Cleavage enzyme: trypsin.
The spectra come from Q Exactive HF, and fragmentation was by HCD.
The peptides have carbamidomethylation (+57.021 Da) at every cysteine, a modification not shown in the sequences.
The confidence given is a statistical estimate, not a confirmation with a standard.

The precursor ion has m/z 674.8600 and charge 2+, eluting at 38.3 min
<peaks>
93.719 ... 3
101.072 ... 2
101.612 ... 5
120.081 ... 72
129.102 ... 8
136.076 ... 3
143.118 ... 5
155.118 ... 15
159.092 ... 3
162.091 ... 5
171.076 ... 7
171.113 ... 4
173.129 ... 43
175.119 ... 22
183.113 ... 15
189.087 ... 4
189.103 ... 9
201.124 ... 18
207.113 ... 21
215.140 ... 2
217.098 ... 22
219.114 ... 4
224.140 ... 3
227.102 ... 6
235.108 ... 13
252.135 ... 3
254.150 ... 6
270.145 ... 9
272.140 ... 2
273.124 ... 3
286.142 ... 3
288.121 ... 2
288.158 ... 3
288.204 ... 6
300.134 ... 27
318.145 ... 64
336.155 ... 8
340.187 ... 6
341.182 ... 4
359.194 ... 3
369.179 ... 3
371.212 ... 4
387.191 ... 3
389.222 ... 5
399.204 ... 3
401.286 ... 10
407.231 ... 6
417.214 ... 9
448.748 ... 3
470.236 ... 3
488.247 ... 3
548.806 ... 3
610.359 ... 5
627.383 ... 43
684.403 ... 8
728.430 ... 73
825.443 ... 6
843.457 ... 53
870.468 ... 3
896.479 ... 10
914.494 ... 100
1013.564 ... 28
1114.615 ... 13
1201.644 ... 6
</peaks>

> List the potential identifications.
FSTVADTPELLR (confidence 99%)

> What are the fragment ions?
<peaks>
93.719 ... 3 [unassigned]
101.072 ... 2 [unassigned]
101.612 ... 5 [unassigned]
120.081 ... 72 [Imm-F]
129.102 ... 8 [unassigned]
136.076 ... 3 [unassigned]
143.118 ... 5 [internal VA-28]
155.118 ... 15 [unassigned]
159.092 ... 3 [unassigned]
162.091 ... 5 [unassigned]
171.076 ... 7 [internal ST-18]
171.113 ... 4 [internal VA]
173.129 ... 43 [internal TV-28]
175.119 ... 22 [y1]
183.113 ... 15 [internal TV-18]
189.087 ... 4 [internal ST]
189.103 ... 9 [unassigned]
201.124 ... 18 [internal TV]
207.113 ... 21 [a2]
215.140 ... 2 [unassigned]
217.098 ... 22 [b2-18]
219.114 ... 4 [unassigned]
224.140 ... 3 [unassigned]
227.102 ... 6 [internal PE]
235.108 ... 13 [b2]
252.135 ... 3 [unassigned]
254.150 ... 6 [unassigned]
270.145 ... 9 [internal STV-18]
272.140 ... 2 [unassigned]
273.124 ... 3 [unassigned]
286.142 ... 3 [internal VAD]
288.121 ... 2 [internal ADT]
288.158 ... 3 [internal STV]
288.204 ... 6 [y2]
300.134 ... 27 [unassigned]
318.145 ... 64 [b3-18]
336.155 ... 8 [b3]
340.187 ... 6 [internal PEL]
341.182 ... 4 [unassigned]
359.194 ... 3 [internal STVA]
369.179 ... 3 [unassigned]
371.212 ... 4 [unassigned]
387.191 ... 3 [unassigned]
389.222 ... 5 [unassigned]
399.204 ... 3 [unassigned]
401.286 ... 10 [y3]
407.231 ... 6 [unassigned]
417.214 ... 9 [b4-18]
448.748 ... 3 [y8-18^2]
470.236 ... 3 [unassigned]
488.247 ... 3 [b5-18]
548.806 ... 3 [y10-18^2]
610.359 ... 5 [y5-17]
627.383 ... 43 [y5]
684.403 ... 8 [unassigned]
728.430 ... 73 [y6]
825.443 ... 6 [y7-18]
843.457 ... 53 [y7]
870.468 ... 3 [unassigned]
896.479 ... 10 [y8-18]
914.494 ... 100 [y8]
1013.564 ... 28 [y9]
1114.615 ... 13 [y10]
1201.644 ... 6 [y11]
</peaks>

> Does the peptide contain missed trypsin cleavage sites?
No.

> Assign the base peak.
Peak at m/z 914.494, assigned y8: the last 8 residues (ADTPELLR), charge 1+.